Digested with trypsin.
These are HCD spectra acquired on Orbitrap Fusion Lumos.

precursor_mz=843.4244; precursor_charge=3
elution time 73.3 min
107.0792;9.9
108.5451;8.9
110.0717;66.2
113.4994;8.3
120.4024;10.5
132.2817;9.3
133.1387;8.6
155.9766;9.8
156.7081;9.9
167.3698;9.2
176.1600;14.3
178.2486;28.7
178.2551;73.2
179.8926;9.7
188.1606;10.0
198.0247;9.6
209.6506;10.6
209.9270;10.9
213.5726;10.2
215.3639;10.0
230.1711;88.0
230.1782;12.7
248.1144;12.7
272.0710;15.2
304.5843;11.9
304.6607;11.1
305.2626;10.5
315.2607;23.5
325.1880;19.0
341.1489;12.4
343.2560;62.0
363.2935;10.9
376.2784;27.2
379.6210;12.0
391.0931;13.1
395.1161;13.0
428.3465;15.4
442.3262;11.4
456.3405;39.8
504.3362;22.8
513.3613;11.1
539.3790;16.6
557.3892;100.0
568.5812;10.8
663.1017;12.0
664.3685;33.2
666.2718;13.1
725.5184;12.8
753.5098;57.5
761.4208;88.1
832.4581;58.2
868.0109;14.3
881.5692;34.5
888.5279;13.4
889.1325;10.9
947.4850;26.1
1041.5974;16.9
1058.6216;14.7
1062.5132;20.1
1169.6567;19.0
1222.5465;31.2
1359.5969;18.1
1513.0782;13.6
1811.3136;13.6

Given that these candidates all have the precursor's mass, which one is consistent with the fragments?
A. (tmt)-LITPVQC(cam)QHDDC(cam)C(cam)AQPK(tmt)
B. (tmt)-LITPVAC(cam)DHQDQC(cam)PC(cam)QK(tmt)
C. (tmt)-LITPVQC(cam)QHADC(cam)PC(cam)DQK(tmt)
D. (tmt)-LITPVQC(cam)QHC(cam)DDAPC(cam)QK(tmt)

Select D ((tmt)-LITPVQC(cam)QHC(cam)DDAPC(cam)QK(tmt)).

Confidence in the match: 0.99
Interpreted peaks: Imm-H at 110.0717 | tag ion at 230.1711 | a1 at 315.2607 | PVQ internal at 325.1880 | b1 at 343.2560 | y1 at 376.2784 | C(cam)DD internal at 391.0931 | a2 at 428.3465 | b2 at 456.3405 | y2 at 504.3362 | b3-H2O at 539.3790 | b3 at 557.3892 | y3 at 664.3685 | a5 at 725.5184 | b5 at 753.5098 | y4 at 761.4208 | y5 at 832.4581 | b6 at 881.5692 | y6 at 947.4850 | b7 at 1041.5974 | y7 at 1062.5132 | b8 at 1169.6567 | y8 at 1222.5465 | y9 at 1359.5969